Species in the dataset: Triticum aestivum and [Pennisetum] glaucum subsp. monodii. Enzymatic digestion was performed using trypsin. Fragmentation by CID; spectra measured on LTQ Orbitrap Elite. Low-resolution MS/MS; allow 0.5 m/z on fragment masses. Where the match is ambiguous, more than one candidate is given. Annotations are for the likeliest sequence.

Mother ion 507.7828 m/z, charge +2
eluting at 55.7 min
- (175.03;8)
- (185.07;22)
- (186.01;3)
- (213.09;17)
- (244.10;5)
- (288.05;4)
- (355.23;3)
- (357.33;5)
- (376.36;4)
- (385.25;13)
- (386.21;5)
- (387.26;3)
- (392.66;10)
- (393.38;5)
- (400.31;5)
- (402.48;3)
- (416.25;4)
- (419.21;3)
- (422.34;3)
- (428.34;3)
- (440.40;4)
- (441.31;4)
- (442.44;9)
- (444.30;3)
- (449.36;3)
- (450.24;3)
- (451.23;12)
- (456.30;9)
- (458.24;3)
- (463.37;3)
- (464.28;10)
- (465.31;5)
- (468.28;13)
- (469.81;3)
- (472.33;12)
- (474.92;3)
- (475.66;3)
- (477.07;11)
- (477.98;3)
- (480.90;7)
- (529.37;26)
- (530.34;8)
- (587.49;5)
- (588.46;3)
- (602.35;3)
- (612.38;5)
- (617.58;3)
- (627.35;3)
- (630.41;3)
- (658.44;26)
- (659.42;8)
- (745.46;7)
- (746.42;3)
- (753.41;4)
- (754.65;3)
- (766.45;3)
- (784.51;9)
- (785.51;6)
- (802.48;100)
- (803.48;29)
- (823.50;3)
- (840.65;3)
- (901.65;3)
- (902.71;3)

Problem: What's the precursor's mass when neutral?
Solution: (m/z − 1.00728) × 2 = 1013.551 Da.

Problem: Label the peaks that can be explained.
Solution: 802.48 y(8), 803.48 y(8) M+1, 658.44 y(6), 529.37 y(5), 185.07 a(2), 213.09 b(2), 468.28 b(5)-18, 385.25 y(3), 451.23 y(9)(2+), 472.33 y(4), 784.51 y(8)-18, 442.44 y(9)-18(2+), 659.42 y(6) M+1, 530.34 y(5) M+1, 745.46 y(7), 612.38 b(7)-18, 357.33 b(4), 746.42 y(7) M+1, 602.35 a(7), 630.41 b(7)

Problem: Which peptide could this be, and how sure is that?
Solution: LVGSEGSPIR (99%)

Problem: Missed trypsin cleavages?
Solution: No site was missed.

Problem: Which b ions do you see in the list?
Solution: b2, b4 and b7.

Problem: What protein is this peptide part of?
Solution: Cyclase (LOC123127229, A0A3B6NQ39, Triticum aestivum), residues 302 to 311 (other genes whose proteins hold it: 6).

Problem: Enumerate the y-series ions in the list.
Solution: y3, y4, y5, y6, y7, y8 and y9.